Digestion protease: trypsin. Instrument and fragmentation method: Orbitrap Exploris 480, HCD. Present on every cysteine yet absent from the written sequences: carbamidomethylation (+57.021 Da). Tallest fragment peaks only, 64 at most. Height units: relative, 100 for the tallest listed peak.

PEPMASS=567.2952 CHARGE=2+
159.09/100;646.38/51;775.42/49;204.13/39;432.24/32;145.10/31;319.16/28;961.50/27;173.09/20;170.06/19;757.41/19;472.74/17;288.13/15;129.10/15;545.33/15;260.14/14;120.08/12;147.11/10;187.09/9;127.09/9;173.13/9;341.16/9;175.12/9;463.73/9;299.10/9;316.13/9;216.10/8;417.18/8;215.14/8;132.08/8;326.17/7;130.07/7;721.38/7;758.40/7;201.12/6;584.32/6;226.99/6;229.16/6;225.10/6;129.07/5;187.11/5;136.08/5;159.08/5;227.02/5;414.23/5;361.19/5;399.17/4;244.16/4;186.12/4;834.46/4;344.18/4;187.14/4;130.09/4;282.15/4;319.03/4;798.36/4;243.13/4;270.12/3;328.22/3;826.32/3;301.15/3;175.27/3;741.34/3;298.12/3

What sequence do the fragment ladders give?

The neutral mass of the precursor (m/z 567.2952, 2+) is 1132.576 Da.

y ions: C-terminus first, starting mass water plus a proton (19.018):
y1 147.11: +128.09 = K
y2 204.13: +57.02 = G
y3 319.16: +115.03 = D
y4 432.24: +113.08 = L/I
y5 545.33: +113.09 = L/I
y6 646.38: +101.05 = T
y7 775.42: +129.04 = E
y8 961.50: +186.08 = W
Taking the last y ion from MH+ leaves 172.08 = a gap, perhaps A + T

Putting the steps together: (172.08 Da)WETLLDGK. This is not a full sequence. L = Leu or Ile.

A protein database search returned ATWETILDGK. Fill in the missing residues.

- AT: calculated 172.085, observed 172.08
The peptide's calculated mass is 1132.576 Da.

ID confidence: 99%
Interpreted peaks: y1 147.11, y2 204.13, y3 319.16, y4 432.24, y5 545.33, y6 646.38, y7 775.42, y8 961.50, b2 173.09, y1-H2O 129.10, y1-NH3 130.09, y2-H2O 186.12, y2-NH3 187.11, y3-H2O 301.15, y4-H2O 414.23, y7-H2O 757.41, y8-NH3²⁺ 472.74, b3-H2O 341.16, a2 145.10, int. TI-CO 187.14, int. TI 215.14, int. TW-CO 260.14, int. TW-H2O 270.12, int. TW 288.13, int. WE-H2O 298.12, int. WE 316.13, int. ETI-H2O 326.17, int. TIL 328.22, int. ETI 344.18, int. TWE-H2O 399.17, int. TWE 417.18, Imm-W 159.09